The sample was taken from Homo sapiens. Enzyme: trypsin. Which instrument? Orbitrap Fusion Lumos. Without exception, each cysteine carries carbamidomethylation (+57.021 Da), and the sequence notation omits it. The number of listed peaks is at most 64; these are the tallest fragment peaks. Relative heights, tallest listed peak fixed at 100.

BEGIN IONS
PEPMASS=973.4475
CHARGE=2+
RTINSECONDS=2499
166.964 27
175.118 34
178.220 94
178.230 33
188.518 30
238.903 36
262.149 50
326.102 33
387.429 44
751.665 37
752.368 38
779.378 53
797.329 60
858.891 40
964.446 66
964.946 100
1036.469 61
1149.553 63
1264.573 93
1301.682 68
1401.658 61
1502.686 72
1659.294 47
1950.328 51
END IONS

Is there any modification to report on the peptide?
No, nothing to report.

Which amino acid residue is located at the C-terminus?
Arginine [R].

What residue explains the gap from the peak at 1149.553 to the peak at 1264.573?
Here the gap is 115.020, a match for aspartate (D) with its residue mass of 115.027.

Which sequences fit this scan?
1. GTADVTHDLQEMKEESR, probability 99%

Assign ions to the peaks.
ion	m/z
y1	175.118
y2	262.149
y6	779.378
b8	797.329
y14^2	858.891
parent-18^2	964.446
parent-18^2 isotope	964.946
y8	1036.469
y9	1149.553
y10	1264.573
y12	1502.686

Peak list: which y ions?
y1, y2, y6, y8, y9, y10, y12 and y14.

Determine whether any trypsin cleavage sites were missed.
The enzyme failed to cut after K13, giving a count of 1.